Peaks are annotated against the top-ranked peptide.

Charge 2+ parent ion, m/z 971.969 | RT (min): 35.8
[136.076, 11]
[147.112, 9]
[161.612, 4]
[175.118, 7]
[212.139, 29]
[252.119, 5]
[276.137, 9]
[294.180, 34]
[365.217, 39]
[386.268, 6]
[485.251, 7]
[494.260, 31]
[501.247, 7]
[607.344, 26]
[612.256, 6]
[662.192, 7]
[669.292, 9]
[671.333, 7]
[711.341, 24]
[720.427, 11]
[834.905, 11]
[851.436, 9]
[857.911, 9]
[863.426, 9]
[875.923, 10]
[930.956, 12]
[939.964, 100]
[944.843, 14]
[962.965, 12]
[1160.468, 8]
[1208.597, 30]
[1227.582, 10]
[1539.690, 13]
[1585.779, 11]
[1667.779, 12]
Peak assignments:
* 147.112 = y1 +K
* 294.180 = y2 +F
* 365.217 = y3 +A
* 494.260 = y4 +E
* 607.344 = y5 +I
* 720.427 = y6 +L
* 1208.597 = y10
* 1539.690 = y13 +DTD
* 1667.779 = y14 +K
* 276.137 = b2 +KM(+15.99)
* 612.256 = b10 2+
* 212.139 = b2-CH4SO
* 501.247 = b4-H2O
* 671.333 = b6-CH4SO
* 939.964 = precursor-CH4SO 2+
* 962.965 = precursor-H2O 2+
Match: KM(+15.99)KDTDTEEELIEAFK [near certain, 99%]
Calculated monoisotopic mass: 1941.9241 Da | Share of listed intensity explained: 67% | Backbone bonds with an ion: 9 of 15 | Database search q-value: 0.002 | Neutral mass: 1941.923 Da | Order not shown by the fragments: K1-M2, D4-D6, T7-E10

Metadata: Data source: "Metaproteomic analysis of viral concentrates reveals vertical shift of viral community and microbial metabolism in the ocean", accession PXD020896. Conditions of this sample: organism: marine metagenome; material: seawater viral concentrate; extract: exoproteins 10 kDa to 0.2 µm, TCA/acetone precipitated. Proteins were cut into peptides with trypsin. Recorded with HCD fragmentation (instrument: Q Exactive).